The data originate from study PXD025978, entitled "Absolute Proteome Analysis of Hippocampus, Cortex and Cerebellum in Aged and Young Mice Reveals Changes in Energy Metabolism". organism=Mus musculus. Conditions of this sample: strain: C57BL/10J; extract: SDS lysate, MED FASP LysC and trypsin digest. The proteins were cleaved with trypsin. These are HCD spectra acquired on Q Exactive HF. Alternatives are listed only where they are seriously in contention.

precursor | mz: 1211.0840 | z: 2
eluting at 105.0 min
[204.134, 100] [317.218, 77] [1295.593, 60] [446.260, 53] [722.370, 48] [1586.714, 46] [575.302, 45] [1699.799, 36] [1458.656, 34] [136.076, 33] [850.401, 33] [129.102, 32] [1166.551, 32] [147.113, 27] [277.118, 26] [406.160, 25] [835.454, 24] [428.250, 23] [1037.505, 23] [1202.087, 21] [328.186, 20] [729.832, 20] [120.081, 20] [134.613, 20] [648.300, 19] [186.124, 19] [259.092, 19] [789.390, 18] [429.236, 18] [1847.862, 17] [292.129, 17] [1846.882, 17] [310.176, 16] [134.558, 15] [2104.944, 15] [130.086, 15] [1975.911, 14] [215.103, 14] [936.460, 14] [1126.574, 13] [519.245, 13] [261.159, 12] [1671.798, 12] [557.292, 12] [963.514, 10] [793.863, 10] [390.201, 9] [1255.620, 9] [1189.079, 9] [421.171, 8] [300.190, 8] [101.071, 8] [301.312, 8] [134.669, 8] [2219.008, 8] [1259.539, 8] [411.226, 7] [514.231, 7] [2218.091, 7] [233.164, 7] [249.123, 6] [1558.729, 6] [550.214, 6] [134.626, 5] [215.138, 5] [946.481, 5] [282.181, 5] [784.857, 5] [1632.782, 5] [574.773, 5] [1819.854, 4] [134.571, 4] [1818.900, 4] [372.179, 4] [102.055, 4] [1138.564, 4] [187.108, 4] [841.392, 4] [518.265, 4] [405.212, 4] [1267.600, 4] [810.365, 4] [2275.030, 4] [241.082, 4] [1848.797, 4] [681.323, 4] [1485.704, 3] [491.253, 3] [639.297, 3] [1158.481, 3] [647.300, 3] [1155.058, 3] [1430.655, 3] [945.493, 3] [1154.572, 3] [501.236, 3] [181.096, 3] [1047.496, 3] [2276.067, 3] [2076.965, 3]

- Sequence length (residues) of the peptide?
  Length: 20 residues.

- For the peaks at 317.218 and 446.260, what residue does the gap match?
  The two peaks differ by 129.042; this matches glutamate (E), residue mass 129.043.

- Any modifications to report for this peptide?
  Yes. Reportable: acetylation on the N-terminus.

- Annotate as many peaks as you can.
  101.071 imm. Q, 102.055 imm. E, 120.081 imm. F, 129.102 y1-H2O, 130.086 y1-NH3, 136.076 imm. Y, 147.113 y1, 186.124 y2-H2O, 187.108 a2, 204.134 y2, 215.103 b2, 215.138 internal TI, 233.164 internal LF-CO, 241.082 internal EE-H2O, 249.123 internal FT, 259.092 internal EE, 261.159 internal LF, 277.118 internal FE, 292.129 internal YQ, 300.190 a3, 310.176 b3-H2O, 317.218 y3, 328.186 b3, 372.179 internal EEL, 390.201 internal LFE, 405.212 internal YQL, 406.160 internal FEE, 411.226 b4-H2O, 421.171 internal EYQ, 428.250 y4-H2O, 429.236 b4, 446.260 y4, 514.231 b5-H2O, 519.245 internal LFEE, 550.214 internal EEYQ, 557.292 y5-H2O, 574.773 b10-H2O 2+, 575.302 y5, 639.297 b11-H2O 2+, 648.300 b11 2+, 722.370 y6, 729.832 b12 2+, 784.857 b13-H2O 2+, 789.390 b7, 793.863 b13 2+, 835.454 y7, 841.392 b14-H2O 2+, 850.401 b14 2+, 936.460 b8, 946.481 y8-NH3, 963.514 y8, 1037.505 b9, 1047.496 y17 2+, 1126.574 y9, 1166.551 b10, 1202.087 prec-H2O 2+, 1255.620 y10, 1267.600 a11, 1295.593 b11, 1430.655 a12, 1458.656 b12, 1485.704 y12, 1558.729 a13, 1586.714 b13, 1632.782 y13, 1671.798 a14, 1699.799 b14, 1846.882 b15, 1975.911 b16, 2076.965 y17-NH3, 2104.944 b17

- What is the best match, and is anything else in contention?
  (ac)-ATITCTRFTEEYQLFEELGK (99%)